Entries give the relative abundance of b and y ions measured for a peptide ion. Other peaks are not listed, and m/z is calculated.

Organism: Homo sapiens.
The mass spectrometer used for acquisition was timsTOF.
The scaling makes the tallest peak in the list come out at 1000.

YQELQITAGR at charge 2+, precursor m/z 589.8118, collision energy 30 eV
292.13, 187 b2; 404.23, 221 y4; 421.17, 573 b3
517.31, 817 y5; 645.37, 439 y6; 662.31, 305 b5
758.45, 95 y7; 876.45, 141 b7; 887.49, 1000 y8

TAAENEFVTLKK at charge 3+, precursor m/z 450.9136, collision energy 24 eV
275.21, 646 y2; 388.29, 383 y3; 487.21, 467 b5
489.34, 335 y4; 489.78, 677 y8^2; 554.31, 833 y9^2
588.41, 162 y5; 589.82, 461 y10^2; 616.26, 1000 b6
625.34, 623 y11^2; 735.48, 192 y6; 864.52, 335 y7
978.56, 174 y8; 1107.60, 521 y9

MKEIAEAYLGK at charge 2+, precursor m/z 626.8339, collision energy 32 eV
204.13, 846 y2; 317.22, 732 y3; 389.19, 1000 b3
480.28, 390 y4; 502.27, 504 b4; 551.32, 870 y5
573.31, 423 b5; 680.36, 447 y6; 702.35, 342 b6
751.40, 675 y7; 773.39, 244 b7; 864.48, 886 y8
936.45, 406 b8; 993.53, 691 y9; 1049.53, 171 b9
1106.56, 471 b10; 1121.62, 423 y10

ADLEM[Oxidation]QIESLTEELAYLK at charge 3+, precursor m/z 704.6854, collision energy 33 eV
260.20, 138 y2; 300.16, 82 b3; 423.26, 796 y3
429.20, 130 b4; 433.24, 131 y7^2; 483.76, 603 y8^2
494.30, 371 y4; 540.30, 193 y9^2; 576.23, 267 b5
607.38, 529 y5; 648.34, 193 y11^2; 704.29, 453 b6
736.42, 765 y6; 817.38, 655 b7; 842.43, 74 y14^2
865.47, 1000 y7; 906.95, 97 y15^2; 946.42, 153 b8
963.49, 136 y16^2; 966.51, 725 y8; 1033.45, 417 b9
1079.60, 178 y9; 1146.53, 190 b10; 1166.63, 233 y10
1247.58, 110 b11; 1295.67, 90 y11; 1376.62, 87 b12
1505.67, 96 b13; 1689.79, 105 b15

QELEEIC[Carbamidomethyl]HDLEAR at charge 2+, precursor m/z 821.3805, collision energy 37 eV
371.19, 1000 b3; 488.28, 367 y4; 629.28, 624 b5
740.37, 569 y6; 742.36, 395 b6; 900.40, 395 y7
1013.48, 514 y8; 1039.45, 679 b8; 1142.53, 321 y9
1271.57, 202 y10; 1384.65, 449 y11

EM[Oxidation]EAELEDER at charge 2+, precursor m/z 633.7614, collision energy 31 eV
277.09, 284 b2; 304.16, 399 y2; 406.13, 284 b3
419.19, 141 y3; 477.16, 192 b4; 548.23, 831 y4
606.21, 271 b5; 661.32, 601 y5; 790.36, 1000 y6
861.39, 281 y7; 990.44, 371 y8